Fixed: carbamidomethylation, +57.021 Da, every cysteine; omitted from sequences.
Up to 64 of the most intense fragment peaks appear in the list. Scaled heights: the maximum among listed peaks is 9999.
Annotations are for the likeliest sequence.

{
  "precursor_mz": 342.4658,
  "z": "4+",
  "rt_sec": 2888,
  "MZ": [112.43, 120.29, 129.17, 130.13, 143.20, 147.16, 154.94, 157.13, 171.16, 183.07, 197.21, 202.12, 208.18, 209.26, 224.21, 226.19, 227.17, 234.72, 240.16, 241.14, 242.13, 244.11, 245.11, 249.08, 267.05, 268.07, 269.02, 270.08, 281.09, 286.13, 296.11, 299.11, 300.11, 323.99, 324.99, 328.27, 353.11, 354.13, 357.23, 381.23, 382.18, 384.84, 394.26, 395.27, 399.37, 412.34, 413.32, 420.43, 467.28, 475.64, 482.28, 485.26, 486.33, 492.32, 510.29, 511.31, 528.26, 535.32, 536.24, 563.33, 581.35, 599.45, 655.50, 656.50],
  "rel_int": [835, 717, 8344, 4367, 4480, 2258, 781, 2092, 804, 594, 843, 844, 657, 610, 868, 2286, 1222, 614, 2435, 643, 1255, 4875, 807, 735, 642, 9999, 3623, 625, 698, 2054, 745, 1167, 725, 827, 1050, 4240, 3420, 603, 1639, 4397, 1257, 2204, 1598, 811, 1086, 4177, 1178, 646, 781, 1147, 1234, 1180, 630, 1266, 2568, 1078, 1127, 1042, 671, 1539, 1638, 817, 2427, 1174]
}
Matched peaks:
129.17	y1-H2O
147.16	y1
244.11	y2
286.13	b2
328.27	y6^2+
357.23	y3
381.23	b3-H2O
384.84	y7^2+
420.43	y8^2+
467.28	y4-H2O
485.26	y4 or y9^2+
510.29	b4-H2O
511.31	b4-H2O 13C
528.26	b4
581.35	y5-NH3 or b5-H2O
655.50	y6
656.50	y6 13C
Best candidate: ERLEALGLKLPK
Reliability: 99%
Formula: C62H111N17O17
Explained intensity: 37%
Bonds covered: 7 of 11
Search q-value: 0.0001
Protein match: Endoribonuclease L-PSP (BK022_25960, A0A1S1P1T9)
Protein positions: 6-17
Organism: Methylorubrum extorquens
Order taken from the database: E1-R2, L3-E4, G7-K9

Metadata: In terms of species, the sample is from Methylorubrum extorquens PA1. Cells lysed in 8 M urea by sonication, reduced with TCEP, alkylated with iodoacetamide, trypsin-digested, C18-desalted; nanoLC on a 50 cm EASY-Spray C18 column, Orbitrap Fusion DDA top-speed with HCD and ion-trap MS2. The peptides come from proteins digested with trypsin. The spectra come from Orbitrap Fusion, and fragmentation was by HCD. Fragment m/z values are accurate only to about 0.5.